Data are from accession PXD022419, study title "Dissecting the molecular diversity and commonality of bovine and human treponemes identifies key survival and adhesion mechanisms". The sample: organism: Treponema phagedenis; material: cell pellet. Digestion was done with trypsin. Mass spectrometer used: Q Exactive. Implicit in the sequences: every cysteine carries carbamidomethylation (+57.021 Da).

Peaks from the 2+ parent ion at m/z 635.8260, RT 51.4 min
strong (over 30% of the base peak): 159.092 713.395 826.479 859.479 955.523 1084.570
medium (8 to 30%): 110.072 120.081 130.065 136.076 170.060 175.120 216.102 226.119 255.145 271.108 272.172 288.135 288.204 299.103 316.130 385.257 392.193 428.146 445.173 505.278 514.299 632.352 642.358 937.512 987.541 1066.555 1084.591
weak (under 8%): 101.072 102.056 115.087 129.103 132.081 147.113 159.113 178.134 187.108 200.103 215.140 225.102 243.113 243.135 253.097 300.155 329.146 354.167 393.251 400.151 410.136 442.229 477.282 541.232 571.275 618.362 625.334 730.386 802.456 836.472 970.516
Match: WEELAQEIPR
Estimated confidence: 99%
Other contenders: none in contention
Elemental formula: C57H87N15O18 | Monoisotopic mass: 1269.6354 Da | Share of listed intensity explained: 58% | Cleavages seen: 9 of 9 | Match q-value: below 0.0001 | Residues whose order the peaks leave open: none
Annotated peaks:
175.120  y1
272.172  y2
385.257  y3
514.299  y4
642.358  y5
713.395  y6
826.479  y7
955.523  y8
1084.570  y9
316.130  b2
445.173  b3
255.145  y2-NH3
625.334  y5-NH3
937.512  y8-H2O
1066.555  y9-H2O
288.135  a2
200.103  AQ internal
215.140  EL-CO internal
243.135  EL internal
329.146  AQE internal
442.229  ELAQ internal
101.072  Imm-Q
102.056  Imm-E
159.092  Imm-W